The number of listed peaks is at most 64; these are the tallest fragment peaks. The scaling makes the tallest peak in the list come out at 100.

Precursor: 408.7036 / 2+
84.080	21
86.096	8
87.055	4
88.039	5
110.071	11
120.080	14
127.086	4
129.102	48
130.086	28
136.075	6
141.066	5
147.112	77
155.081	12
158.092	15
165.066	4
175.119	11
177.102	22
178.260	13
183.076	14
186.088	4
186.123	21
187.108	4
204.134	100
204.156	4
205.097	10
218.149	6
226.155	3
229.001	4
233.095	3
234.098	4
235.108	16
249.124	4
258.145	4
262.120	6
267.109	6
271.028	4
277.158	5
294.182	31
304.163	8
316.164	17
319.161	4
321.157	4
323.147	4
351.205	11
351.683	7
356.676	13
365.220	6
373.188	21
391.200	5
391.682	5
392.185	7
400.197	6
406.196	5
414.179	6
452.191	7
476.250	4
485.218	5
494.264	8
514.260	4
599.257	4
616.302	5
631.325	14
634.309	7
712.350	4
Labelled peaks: [(84.080, "K-NH3 immonium"), (87.055, "a1"), (110.071, "H immonium"), (120.080, "F immonium"), (129.102, "y1-H2O"), (130.086, "y1-NH3"), (147.112, "y1"), (158.092, "a2"), (186.088, "b2"), (218.149, "y2"), (316.164, "y5++"), (323.147, "b3"), (351.683, "y6++"), (365.220, "y3"), (400.197, "precursor-NH3++"), (414.179, "int(HEF)"), (452.191, "b4"), (476.250, "y4-H2O"), (485.218, "int(AHEF)"), (494.264, "y4"), (599.257, "b5"), (631.325, "y5")]
Top candidate: NAHEFAK, 99%
PTMs: none; Elemental formula: C36H53N11O11; Calculated mass: 815.3926 Da; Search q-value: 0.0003; Precursor neutral mass: 815.393 Da; Order not shown by the fragments: none

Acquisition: Digest: trypsin. These are HCD spectra.